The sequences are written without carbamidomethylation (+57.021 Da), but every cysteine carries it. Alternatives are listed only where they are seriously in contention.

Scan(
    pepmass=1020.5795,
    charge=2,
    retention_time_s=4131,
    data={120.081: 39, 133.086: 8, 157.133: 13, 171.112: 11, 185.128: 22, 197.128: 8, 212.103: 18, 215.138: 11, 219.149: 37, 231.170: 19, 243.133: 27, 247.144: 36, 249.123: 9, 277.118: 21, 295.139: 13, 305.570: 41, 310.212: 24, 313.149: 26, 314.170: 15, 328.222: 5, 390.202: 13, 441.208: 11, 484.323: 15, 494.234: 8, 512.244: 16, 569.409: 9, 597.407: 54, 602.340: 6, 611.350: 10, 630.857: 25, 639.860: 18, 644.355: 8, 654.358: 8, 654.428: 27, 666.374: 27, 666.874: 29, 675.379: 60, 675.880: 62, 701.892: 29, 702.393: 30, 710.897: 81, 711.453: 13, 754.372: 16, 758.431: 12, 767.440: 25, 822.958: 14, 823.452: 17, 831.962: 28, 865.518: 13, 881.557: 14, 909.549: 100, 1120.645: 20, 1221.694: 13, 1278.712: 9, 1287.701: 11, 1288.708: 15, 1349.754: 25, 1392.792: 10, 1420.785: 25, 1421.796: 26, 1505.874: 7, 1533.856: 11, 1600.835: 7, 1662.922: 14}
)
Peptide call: RLTLLGGPTPNTGAALEFVL
Assignment confidence: 0.99
Modifications: none
Molecular formula: C93H154N24O27
Monoisotopic mass: 2039.1415 Da
Precursor mass error: +1.4 ppm
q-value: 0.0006
Neutral mass: 2039.144 Da
Assigned peaks:
imm F: 120.081
int AL-CO: 157.133
int LG: 171.112
int AL: 185.128
int LT-H2O: 197.128
int PN: 212.103
int LT: 215.138
int FV-CO: 219.149
y2: 231.170
int LE: 243.133
int FV: 247.144
int EF-CO: 249.123
int EF: 277.118
int TPN-H2O: 295.139
int LTL-H2O: 310.212
int TPN: 313.149
int ALE: 314.170
int LTL: 328.222
int LEF: 390.202
int PNTGA: 441.208
b4: 484.323
int PNTGAA: 512.244
a5: 569.409
b5: 597.407
b12-H2O++: 602.340
b12++: 611.350
b13-H2O++: 630.857
b13++: 639.860
b6: 654.428
b14-H2O++: 666.374
b14-H2O++ iso1: 666.874
b14++: 675.379
b14++ iso1: 675.880
b15-H2O++: 701.892
b15-H2O++ iso1: 702.393
b15++: 710.897
b7: 711.453
b16-H2O++: 758.431
b16++: 767.440
b17-H2O++: 822.958
b17-NH3++: 823.452
b17++: 831.962
a9: 881.557
b9: 909.549
b11: 1120.645
b12: 1221.694
b13: 1278.712
b14: 1349.754
a15: 1392.792
b15: 1420.785
b15 iso1: 1421.796
b17: 1662.922

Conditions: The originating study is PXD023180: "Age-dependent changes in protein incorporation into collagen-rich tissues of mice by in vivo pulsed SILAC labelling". Sampled organism(s): Mus musculus. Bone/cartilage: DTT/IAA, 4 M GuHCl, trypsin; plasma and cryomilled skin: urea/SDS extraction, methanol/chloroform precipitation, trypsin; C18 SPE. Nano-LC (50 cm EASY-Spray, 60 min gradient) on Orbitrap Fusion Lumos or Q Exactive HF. The sample: treatment: pulsed SILAC heavy lysine diet. The digestion used trypsin. Note that fragmentation was by HCD.